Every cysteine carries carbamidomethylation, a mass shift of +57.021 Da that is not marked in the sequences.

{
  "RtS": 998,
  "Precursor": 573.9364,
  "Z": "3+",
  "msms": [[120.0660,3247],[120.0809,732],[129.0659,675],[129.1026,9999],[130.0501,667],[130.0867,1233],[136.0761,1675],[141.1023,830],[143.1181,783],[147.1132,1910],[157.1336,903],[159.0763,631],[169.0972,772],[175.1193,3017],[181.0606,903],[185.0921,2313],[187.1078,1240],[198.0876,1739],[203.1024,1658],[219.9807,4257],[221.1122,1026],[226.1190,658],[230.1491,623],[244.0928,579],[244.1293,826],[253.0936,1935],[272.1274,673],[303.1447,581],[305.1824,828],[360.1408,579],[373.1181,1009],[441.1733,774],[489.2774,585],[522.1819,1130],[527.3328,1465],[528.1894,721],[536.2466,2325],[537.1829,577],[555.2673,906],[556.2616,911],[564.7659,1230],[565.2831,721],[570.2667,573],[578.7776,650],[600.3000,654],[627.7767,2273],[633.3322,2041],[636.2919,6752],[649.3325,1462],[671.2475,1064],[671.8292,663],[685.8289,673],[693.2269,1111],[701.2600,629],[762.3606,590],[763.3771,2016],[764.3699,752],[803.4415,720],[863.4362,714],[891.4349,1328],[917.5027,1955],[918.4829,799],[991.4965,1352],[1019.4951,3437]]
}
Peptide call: YRSELNQQHDVETT
Posterior probability: 99%
Mods: none; Formula: C71H110N22O28; Explained intensity: 34%; Cleavages seen: 10 of 13; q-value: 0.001; Organism: Plasmodium falciparum; Observed mass: 1718.787 Da; Specificity: one end was not made by the enzyme
Assigned peaks:
| m/z | ion |
|---|---|
| 120.0660 | y1 |
| 221.1122 | y2 |
| 536.2466 | b4 |
| 649.3325 | b5 |
| 763.3771 | b6 |
| 891.4349 | b7 |
| 1019.4951 | b8 |
| 578.7776 | b9^2 |
| 636.2919 | b10^2 |
| 685.8289 | b11^2 |
| 203.1024 | y2-H2O |
| 303.1447 | b2-NH3 |
| 570.2667 | b9-NH3^2 |
| 627.7767 | b10-NH3^2 |
| 863.4362 | a7 |
| 991.4965 | a8 |
| 136.0761 | imm Y |

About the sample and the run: Source species: Plasmodium falciparum D10. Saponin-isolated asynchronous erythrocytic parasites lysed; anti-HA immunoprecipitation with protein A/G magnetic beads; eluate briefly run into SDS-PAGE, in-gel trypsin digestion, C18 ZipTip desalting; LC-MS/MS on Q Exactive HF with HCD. Sample details: strain: D10; material: asexual erythrocytic stage parasites (saponin-isolated); treatment: anti-HA immunoprecipitation; medium: RPMI1640-albumax in human erythrocytes; time: asynchronous culture; extract: anti-HA immunoprecipitate, in-gel trypsin digest. enzyme=trypsin. Precursors were fragmented using HCD; instrument: Q Exactive HF.